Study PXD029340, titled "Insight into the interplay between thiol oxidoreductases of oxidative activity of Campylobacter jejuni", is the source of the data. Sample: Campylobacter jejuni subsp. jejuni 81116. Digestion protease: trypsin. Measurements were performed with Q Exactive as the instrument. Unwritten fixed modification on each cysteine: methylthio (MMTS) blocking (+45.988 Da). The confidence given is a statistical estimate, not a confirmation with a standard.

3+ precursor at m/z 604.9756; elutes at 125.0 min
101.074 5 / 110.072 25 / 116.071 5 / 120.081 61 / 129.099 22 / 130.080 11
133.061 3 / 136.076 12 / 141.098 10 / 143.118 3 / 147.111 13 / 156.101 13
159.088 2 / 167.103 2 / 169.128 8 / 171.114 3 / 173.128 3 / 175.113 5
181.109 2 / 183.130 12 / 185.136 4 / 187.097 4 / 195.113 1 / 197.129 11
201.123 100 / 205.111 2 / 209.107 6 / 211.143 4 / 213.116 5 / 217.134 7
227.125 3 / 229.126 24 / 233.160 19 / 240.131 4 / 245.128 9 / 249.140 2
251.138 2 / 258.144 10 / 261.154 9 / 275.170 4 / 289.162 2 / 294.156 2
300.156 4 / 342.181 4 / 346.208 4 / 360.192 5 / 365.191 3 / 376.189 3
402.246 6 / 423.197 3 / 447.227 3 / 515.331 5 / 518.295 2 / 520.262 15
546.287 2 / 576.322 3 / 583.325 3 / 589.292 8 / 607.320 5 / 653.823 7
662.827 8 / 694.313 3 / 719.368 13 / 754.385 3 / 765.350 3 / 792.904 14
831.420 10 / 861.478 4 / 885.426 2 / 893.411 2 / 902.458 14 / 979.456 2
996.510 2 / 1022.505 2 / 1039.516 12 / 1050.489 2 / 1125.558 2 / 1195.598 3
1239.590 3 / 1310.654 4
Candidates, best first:
  DIFLEGVHALEENAQK	almost certain, 99%
Calculated mass: 1811.9054 Da
Mass error: -0.2 ppm
Explained intensity: 53%
Residues the ladder does not order: D1-I2, G6-V7, L10-E11, E12-N13
Annotated peaks: 147.111: y(1) +K | 275.170: y(2) +Q | 346.208: y(3) +A | 589.292: y(5) +EN | 831.420: y(7) +LE | 902.458: y(8) +A | 1039.516: y(9) +H | 520.262: y(9)^2+ | 1195.598: y(11) +GV | 662.827: y(12)^2+ +E | 719.368: y(13)^2+ +L | 792.904: y(14)^2+ +F | 376.189: b(3) +DIF | 258.144: y(2)-17 | 885.426: y(8)-17 | 653.823: y(12)-18^2+ | 447.227: b(8)-18^2+ | 201.123: a(2) | 294.156: int(GVH) | 300.156: int(LEG) | 365.191: int(GVHA) | 423.197: int(EGVH) | 110.072: immonium H | 120.081: immonium F